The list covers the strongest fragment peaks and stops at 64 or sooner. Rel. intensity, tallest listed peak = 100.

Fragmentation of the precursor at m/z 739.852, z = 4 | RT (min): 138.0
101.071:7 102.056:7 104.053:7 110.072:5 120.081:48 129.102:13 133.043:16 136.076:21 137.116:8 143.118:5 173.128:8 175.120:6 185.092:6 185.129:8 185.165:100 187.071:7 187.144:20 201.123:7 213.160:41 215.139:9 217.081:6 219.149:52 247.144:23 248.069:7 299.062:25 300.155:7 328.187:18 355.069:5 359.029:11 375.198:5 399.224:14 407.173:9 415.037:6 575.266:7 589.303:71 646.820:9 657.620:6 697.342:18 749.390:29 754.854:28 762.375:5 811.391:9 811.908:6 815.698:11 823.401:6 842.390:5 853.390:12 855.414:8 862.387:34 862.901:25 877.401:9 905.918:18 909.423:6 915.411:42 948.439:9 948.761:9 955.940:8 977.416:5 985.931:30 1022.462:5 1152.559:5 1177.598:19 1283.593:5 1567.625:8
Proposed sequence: LVDAIC(+57.02)DKMSDSLDTDPSMLGSSKNTR
Chance of being right: 99%
Modifications: carbamidomethylation on C6
Calculated mass: 2955.3624 Da
Matched intensity: 52%
Bond coverage: 13 of 26
Species: Homo sapiens
Neutral mass: 2955.379 Da
Residues whose order the peaks leave open: C6-M9, S10-S12, P17-L20, G21-T26
Ion assignments:
ion	m/z
y(1)	175.120
y(7)	749.390
y(7)²⁺	375.198
y(11)	1177.598
y(11)²⁺	589.303
y(12)²⁺	646.820
y(13)²⁺	697.342
y(14)²⁺	754.854
y(15)²⁺	811.391
y(18)²⁺	955.940
y(22)³⁺	815.698
y(23)³⁺	853.390
y(25)³⁺	915.411
y(26)³⁺	948.439
b(2)	213.160
b(3)	328.187
b(4)	399.224
a(2)	185.165
internal-SL-CO	173.128
internal-PS	185.092
internal-AI	185.129
internal-DA	187.071
internal-SL	201.123
internal-DT	217.081
internal-DAI	300.155
immonium M	104.053
immonium C(cam)	133.043

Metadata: The sample analysed here came from Homo sapiens. Recorded for this sample: material: prostate tissue (FFPE radical prostatectomy); extract: whole cell protein extract, SAX fractionated; method: Super-SILAC spike-in reference, Q Exactive. Protease used: trypsin. Fragmentation was done with HCD.